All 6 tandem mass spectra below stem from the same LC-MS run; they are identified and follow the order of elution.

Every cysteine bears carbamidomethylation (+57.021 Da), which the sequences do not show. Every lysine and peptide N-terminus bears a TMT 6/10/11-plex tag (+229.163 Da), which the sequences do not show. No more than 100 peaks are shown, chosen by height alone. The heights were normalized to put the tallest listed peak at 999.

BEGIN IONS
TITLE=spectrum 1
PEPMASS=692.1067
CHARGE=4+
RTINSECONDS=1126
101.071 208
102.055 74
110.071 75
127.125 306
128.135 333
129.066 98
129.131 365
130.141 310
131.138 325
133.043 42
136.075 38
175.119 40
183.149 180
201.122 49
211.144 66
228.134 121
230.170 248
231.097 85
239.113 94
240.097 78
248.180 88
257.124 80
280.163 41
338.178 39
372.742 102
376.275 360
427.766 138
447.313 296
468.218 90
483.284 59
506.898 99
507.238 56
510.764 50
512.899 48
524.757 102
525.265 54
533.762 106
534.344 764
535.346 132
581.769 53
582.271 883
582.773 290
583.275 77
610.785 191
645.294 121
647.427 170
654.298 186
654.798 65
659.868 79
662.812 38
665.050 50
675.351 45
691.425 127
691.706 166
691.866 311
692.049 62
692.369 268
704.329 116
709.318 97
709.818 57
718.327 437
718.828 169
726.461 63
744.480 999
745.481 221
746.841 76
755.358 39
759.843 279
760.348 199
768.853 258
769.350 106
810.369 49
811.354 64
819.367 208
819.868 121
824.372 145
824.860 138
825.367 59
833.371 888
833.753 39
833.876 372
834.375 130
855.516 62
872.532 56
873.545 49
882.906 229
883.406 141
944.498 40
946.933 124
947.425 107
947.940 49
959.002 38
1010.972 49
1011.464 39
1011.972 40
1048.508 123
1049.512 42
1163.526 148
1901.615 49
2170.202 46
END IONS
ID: RCEEMLN(deam)GSQTEVQQPLSAK at M+1 [90%]
Fragment ions:
376.275 y1 +K
447.313 y2 +A
534.344 y3 +S
647.427 y4 +L
744.480 y5 +P
372.742 y5++
872.532 y6 +Q
675.351 b3 +RCE
338.178 b3++
468.218 b5++ +EM
1048.508 b6 +L
524.757 b6++
1163.526 b7 +N(deam)
582.271 b7++
610.785 b8++ +G
654.298 b9++ +S
718.327 b10++ +Q
768.853 b11++ +T
833.371 b12++ +E
882.906 b13++ +V
946.933 b14++ +Q
1010.972 b15++ +Q
726.461 y5-H2O
855.516 y6-NH3
427.766 y6-H2O++
645.294 b9-H2O++
709.318 b10-H2O++
759.843 b11-H2O++
824.372 b12-H2O++
824.860 b12-NH3++
183.149 internal PL-CO
201.122 internal LS
211.144 internal PL
228.134 internal VQ
231.097 internal TE
257.124 internal QQ
101.071 imm. Q
102.055 imm. E
133.043 imm. C(cam)
230.170 cleaved tag
127.125 tag reporter
128.135 tag reporter
129.131 tag reporter
130.141 tag reporter
131.138 tag reporter
535.346 y3 isotope
582.773 b7++ isotope
583.275 b7++ 2nd isotope
654.798 b9++ isotope
709.818 b10-H2O++ isotope
718.828 b10++ isotope
745.481 y5 isotope
760.348 b11-H2O++ isotope
769.350 b11++ isotope
825.367 b12-NH3++ isotope
833.876 b12++ isotope
834.375 b12++ 2nd isotope
883.406 b13++ isotope
1049.512 b6 isotope

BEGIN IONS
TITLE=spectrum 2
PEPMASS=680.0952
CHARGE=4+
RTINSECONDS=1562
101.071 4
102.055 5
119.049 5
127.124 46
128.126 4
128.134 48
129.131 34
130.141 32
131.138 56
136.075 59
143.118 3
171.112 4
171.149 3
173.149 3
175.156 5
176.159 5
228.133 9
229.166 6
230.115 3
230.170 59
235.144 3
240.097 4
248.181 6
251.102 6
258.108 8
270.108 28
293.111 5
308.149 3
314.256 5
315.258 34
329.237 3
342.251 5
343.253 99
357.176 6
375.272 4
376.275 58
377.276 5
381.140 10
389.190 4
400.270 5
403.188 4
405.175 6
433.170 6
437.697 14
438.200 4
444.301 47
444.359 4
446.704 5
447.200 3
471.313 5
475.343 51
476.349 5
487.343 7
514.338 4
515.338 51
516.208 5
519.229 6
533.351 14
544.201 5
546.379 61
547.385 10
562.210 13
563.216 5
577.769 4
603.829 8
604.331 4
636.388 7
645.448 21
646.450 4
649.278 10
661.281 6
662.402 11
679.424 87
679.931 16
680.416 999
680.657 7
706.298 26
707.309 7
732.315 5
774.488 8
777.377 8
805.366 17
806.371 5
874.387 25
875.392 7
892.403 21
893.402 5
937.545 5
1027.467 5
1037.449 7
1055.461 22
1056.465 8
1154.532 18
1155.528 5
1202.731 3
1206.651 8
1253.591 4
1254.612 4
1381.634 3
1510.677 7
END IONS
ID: DGSCGVSYVVQEPGDYEVAVK at M+1 [99%]
Fragment ions:
376.275 y1 +K
475.343 y2 +V
546.379 y3 +A
645.448 y4 +V
774.488 y5 +E
937.545 y6 +Y
1206.651 y9 +PGD
603.829 y9++
649.278 b4
706.298 b5 +G
805.366 b6 +V
892.403 b7 +S
1055.461 b8 +Y
1154.532 b9 +V
1253.591 b10 +V
874.387 b7-H2O
1037.449 b8-H2O
777.377 a6
1027.467 a8
270.108 internal PGD
357.176 internal VQE
433.170 internal PGDY
562.210 internal PGDYE
661.281 internal PGDYEV
101.071 imm. Q
102.055 imm. E
136.075 imm. Y
230.170 cleaved tag
127.124 tag reporter
128.126 tag reporter
128.134 tag reporter
129.131 tag reporter
130.141 tag reporter
131.138 tag reporter
377.276 y1 isotope
476.349 y2 isotope
547.385 y3 isotope
563.216 internal PGDYE isotope
604.331 y9++ isotope
646.450 y4 isotope
806.371 b6 isotope
875.392 b7-H2O isotope
893.402 b7 isotope
1056.465 b8 isotope
1155.528 b9 isotope

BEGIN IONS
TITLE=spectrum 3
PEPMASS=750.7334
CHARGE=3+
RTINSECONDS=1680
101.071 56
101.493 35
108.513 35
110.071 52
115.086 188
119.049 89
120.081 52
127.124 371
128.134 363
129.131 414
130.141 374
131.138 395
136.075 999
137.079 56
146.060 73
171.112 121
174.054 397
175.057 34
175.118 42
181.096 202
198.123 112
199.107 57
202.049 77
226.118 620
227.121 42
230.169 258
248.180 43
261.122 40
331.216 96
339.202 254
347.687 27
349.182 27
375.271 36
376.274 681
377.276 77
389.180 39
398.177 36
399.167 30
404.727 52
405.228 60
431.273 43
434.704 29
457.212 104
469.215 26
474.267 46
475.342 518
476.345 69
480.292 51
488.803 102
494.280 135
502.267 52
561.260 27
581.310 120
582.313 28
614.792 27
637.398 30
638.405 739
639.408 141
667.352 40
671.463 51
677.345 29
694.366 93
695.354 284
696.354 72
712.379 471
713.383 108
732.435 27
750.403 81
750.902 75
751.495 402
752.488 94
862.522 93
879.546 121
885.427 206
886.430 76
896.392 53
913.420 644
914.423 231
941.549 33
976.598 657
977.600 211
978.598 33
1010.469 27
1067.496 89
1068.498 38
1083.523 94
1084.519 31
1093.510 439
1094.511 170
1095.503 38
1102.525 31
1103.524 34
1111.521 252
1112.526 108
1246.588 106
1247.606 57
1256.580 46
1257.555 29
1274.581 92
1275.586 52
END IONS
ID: TYSNW(diox)PTYPQLYVK [90%]
Precursor mass error: +0.4 ppm
Fragment ions:
376.274 y1 +K
475.342 y2 +V
638.405 y3 +Y
879.546 y5 +QL
976.598 y6 +P
488.803 y6++
331.216 b1 +T
494.280 b2 +Y
581.310 b3 +S
695.354 b4 +N
913.420 b5 +W(diox)
1010.469 b6 +P
1111.521 b7 +T
1274.581 b8 +Y
862.522 y5-NH3
480.292 y6-NH3++
677.345 b4-H2O
896.392 b5-NH3
1093.510 b7-H2O
1256.580 b8-H2O
1257.555 b8-NH3
885.427 a5
1083.523 a7
1246.588 a8
171.112 internal PT-CO
181.096 internal PT-H2O
198.123 internal PQ-CO
199.107 internal PT
226.118 internal PQ
261.122 internal YP
339.202 internal PQL
389.180 internal YPQ
502.267 internal YPQL
101.071 imm. Q
136.075 imm. Y
230.169 cleaved tag
127.124 tag reporter
128.134 tag reporter
129.131 tag reporter
130.141 tag reporter
131.138 tag reporter
137.079 imm. Y isotope
227.121 internal PQ isotope
377.276 y1 isotope
476.345 y2 isotope
582.313 b3 isotope
639.408 y3 isotope
696.354 b4 isotope
886.430 a5 isotope
914.423 b5 isotope
977.600 y6 isotope
978.598 y6 2nd isotope
1084.519 a7 isotope
1094.511 b7-H2O isotope
1112.526 b7 isotope
1275.586 b8 isotope

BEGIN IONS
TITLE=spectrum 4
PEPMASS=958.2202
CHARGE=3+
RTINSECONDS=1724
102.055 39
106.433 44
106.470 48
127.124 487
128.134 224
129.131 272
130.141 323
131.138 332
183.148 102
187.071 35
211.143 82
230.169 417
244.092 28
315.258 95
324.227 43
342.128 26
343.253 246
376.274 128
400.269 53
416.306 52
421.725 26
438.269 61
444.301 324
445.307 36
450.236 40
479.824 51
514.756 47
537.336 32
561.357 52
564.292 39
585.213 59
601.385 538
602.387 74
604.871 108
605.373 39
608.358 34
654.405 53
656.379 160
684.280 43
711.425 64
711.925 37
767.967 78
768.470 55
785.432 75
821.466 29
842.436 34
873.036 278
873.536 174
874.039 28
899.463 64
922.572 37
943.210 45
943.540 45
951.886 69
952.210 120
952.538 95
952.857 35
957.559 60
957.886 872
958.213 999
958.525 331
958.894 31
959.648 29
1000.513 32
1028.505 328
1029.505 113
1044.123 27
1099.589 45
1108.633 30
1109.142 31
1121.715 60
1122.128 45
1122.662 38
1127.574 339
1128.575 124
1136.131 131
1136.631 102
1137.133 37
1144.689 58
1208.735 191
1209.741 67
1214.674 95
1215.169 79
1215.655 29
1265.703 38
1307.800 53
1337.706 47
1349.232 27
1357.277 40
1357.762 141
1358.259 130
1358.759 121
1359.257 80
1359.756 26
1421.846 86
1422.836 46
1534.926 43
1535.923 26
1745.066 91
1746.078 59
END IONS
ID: LTPDEGGEVPILNVSYKPQK at M+1 [99%]
Fragment ions:
376.274 y1 +K
601.385 y3 +PQ
479.824 y4++ +K
561.357 y5++ +Y
1208.735 y6 +S
604.871 y6++
1307.800 y7 +V
654.405 y7++
1421.846 y8 +N
711.425 y8++
1534.926 y9 +L
767.967 y9++
1745.066 y11 +PI
873.036 y11++
922.572 y12++ +V
1108.633 y16++
1214.674 y18++ +PD
343.253 b1 +L
444.301 b2 +T
656.379 b4 +PD
842.436 b6 +EG
899.463 b7 +G
1028.505 b8 +E
1127.574 b9 +V
1337.706 b11 +PI
1136.131 b17++
315.258 a1
416.306 a2
1000.513 a8
951.886 prec-H2O+++
957.886 prec+++
183.148 internal PI-CO
187.071 internal EG
211.143 internal PI
244.092 internal EGG
324.227 internal PIL
342.128 internal PDE
438.269 internal PILN
537.336 internal PILNV
585.213 internal PDEGGE
608.358 internal SYK
102.055 imm. E
230.169 cleaved tag
127.124 tag reporter
128.134 tag reporter
129.131 tag reporter
130.141 tag reporter
131.138 tag reporter
445.307 b2 isotope
602.387 y3 isotope
605.373 y6++ isotope
711.925 y8++ isotope
768.470 y9++ isotope
873.536 y11++ isotope
874.039 y11++ 2nd isotope
958.213 prec+++ isotope
1029.505 b8 isotope
1109.142 y16++ isotope
1128.575 b9 isotope
1136.631 b17++ isotope
1137.133 b17++ 2nd isotope
1209.741 y6 isotope
1215.169 y18++ isotope
1535.923 y9 isotope
1746.078 y11 isotope

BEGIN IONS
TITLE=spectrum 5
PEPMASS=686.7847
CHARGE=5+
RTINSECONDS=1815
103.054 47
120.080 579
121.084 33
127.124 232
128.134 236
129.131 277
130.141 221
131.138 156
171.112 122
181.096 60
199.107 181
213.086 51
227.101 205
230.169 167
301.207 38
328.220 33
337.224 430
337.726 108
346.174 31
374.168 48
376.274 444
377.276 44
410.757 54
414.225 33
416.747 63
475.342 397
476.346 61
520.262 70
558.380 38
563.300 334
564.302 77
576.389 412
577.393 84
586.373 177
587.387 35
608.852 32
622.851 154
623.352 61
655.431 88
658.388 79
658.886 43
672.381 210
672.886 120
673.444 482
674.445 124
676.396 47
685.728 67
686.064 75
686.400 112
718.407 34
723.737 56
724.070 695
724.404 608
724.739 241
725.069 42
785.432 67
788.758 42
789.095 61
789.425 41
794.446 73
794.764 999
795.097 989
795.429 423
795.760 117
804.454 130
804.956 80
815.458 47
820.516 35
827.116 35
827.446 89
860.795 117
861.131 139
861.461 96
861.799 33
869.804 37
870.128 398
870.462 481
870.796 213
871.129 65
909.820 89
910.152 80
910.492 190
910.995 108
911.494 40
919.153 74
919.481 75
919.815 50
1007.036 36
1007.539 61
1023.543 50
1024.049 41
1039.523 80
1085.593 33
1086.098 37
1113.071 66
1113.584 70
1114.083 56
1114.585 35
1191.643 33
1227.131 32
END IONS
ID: AFDLRPPFAVPEQKDPDPEFPTVK at M+2 [99%]
Fragment ions:
376.274 y1 +K
475.342 y2 +V
576.389 y3 +T
673.444 y4 +P
337.224 y4++
820.516 y5 +F
410.757 y5++
301.207 b1 +A
563.300 b3 +FD
416.747 b5++ +LR
622.851 b9++
672.381 b10++ +V
785.432 b12++ +PE
1085.593 b15++ +QKD
724.070 b15+++
1191.643 b17++ +PD
794.764 b17+++
827.116 b18+++ +P
870.128 b19+++ +E
919.153 b20+++ +F
558.380 y3-H2O
655.431 y4-H2O
328.220 y4-H2O++
815.458 b5-NH3
171.112 internal AV
181.096 internal PT-H2O
199.107 internal PT
213.086 internal DP
227.101 internal PE
346.174 internal FPT
374.168 internal PEF
827.446 internal PEQKD
120.080 imm. F
230.169 cleaved tag
127.124 tag reporter
128.134 tag reporter
129.131 tag reporter
130.141 tag reporter
131.138 tag reporter
121.084 imm. F isotope
337.726 y4++ isotope
377.276 y1 isotope
476.346 y2 isotope
564.302 b3 isotope
577.393 y3 isotope
623.352 b9++ isotope
672.886 b10++ isotope
674.445 y4 isotope
724.404 b15+++ isotope
724.739 b15+++ 2nd isotope
725.069 b15+++ 3rd isotope
795.097 b17+++ isotope
795.429 b17+++ 2nd isotope
795.760 b17+++ 3rd isotope
870.462 b19+++ isotope
870.796 b19+++ 2nd isotope
871.129 b19+++ 3rd isotope
919.481 b20+++ isotope
919.815 b20+++ 2nd isotope
1086.098 b15++ isotope

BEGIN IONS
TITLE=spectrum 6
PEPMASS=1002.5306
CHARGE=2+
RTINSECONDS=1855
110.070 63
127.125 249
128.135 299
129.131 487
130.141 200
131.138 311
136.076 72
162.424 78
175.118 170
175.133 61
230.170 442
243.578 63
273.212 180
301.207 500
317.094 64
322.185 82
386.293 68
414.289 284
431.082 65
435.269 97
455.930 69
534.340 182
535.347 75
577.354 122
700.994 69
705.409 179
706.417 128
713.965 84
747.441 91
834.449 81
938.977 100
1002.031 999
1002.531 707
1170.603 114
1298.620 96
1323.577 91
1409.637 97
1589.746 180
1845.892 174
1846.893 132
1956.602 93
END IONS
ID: AIYQFTSESPDVIFR at M+2 [99%]
Fragment ions:
175.118 y1 +R
322.185 y2 +F
435.269 y3 +I
534.340 y4 +V
301.207 b1 +A
414.289 b2 +I
577.354 b3 +Y
705.409 b4 +Q
273.212 a1
386.293 a2
136.076 imm. Y
230.170 cleaved tag
127.125 tag reporter
128.135 tag reporter
129.131 tag reporter
130.141 tag reporter
131.138 tag reporter
535.347 y4 isotope
706.417 b4 isotope

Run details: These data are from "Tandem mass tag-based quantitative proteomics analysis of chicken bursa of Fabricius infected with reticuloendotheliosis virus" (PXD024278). Sample organism: Gallus gallus. Bursa ground in liquid nitrogen, TCA/acetone precipitation, SDS lysis, trypsin digestion, TMT labelling and pooling, high-pH reversed-phase fractionation into 6 fractions; nanoLC (EASY-nLC 1000) Q Exactive Plus DDA. Experimental condition: strain: specific-pathogen-free chicken; material: bursa of Fabricius; fraction: 5. The peptides come from proteins digested with trypsin. How were the spectra acquired? On Q Exactive Plus, using HCD.